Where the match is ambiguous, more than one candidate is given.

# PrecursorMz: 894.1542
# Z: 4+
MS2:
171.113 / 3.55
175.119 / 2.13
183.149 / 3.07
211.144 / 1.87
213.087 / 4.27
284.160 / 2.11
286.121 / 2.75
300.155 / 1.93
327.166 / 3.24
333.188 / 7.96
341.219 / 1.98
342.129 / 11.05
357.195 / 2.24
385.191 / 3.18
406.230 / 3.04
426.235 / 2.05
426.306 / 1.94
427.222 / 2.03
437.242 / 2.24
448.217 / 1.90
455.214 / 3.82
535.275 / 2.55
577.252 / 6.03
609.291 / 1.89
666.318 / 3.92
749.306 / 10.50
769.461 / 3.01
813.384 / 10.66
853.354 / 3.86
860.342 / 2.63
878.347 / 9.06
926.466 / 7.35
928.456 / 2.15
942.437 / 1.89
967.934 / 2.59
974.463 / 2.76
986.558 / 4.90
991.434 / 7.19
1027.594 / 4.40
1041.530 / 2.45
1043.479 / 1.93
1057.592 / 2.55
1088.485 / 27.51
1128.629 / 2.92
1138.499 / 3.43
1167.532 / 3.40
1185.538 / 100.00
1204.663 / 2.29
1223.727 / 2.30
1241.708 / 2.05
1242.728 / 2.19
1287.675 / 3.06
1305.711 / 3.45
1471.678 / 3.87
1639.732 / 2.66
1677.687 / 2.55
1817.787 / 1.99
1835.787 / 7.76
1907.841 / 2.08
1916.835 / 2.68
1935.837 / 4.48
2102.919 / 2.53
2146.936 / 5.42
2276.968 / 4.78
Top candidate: no reliable match
Measured neutral mass: 3572.588 Da

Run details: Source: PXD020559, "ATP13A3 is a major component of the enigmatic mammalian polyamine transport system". The sample is from Cricetulus griseus. The study asks why mutant Chinese hamster ovary cells (CHO-MG) take up less polyamine and resist the polyamine synthesis inhibitor MGBG. Label-free membrane proteomics compared four biological replicates each of wild-type CHO and CHO-MG cells, alongside genome sequencing and knockdown or complementation of ATP13A3. The sample: strain: CHO cells; material: cells; extract: membrane fraction. Digestion enzyme: trypsin. Instrument | Q Exactive HF. Peaks come from MaxQuant's processed lists, in which most multiply charged fragments are given as 1+.